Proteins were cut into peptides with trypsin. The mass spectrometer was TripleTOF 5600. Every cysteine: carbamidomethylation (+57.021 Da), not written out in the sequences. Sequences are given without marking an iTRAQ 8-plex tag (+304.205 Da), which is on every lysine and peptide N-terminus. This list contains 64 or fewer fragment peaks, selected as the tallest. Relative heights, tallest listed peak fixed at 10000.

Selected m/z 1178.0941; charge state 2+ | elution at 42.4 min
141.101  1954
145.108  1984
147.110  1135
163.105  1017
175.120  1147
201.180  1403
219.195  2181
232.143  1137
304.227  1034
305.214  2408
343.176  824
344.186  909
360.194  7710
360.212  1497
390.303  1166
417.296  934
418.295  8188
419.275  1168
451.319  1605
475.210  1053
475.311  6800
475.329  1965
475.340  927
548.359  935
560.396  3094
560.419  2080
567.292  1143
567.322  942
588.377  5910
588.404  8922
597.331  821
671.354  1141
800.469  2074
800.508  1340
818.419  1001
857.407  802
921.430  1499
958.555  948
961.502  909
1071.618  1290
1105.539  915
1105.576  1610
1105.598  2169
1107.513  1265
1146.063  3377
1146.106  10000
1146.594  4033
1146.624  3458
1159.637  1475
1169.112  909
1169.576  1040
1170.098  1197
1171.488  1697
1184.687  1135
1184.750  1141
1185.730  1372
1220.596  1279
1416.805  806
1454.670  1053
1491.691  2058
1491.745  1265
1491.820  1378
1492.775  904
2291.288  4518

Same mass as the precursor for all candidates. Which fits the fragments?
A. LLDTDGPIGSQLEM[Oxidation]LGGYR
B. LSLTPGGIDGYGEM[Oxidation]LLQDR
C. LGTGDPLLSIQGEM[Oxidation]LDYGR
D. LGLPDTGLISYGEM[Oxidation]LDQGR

Best fit: D

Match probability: 0.99
Ion assignments: 1146.106: parent-64^2+, 588.404: b_3, 418.295: b_1, 360.194: y_3, 475.311: b_2, 560.396: a_3, 800.469: b_5, 1171.488: y_10, 1491.820: b_12, 1071.618: b_8, 390.303: a_1, 175.120: y_1, 232.143: y_2, 1184.687: b_9, 1454.670: y_13, 1169.576: parent-17^2+, 958.555: b_7, 1169.112: parent-18^2+, 343.176: y_3-17, 1416.805: b_11-18, 857.407: y_8-64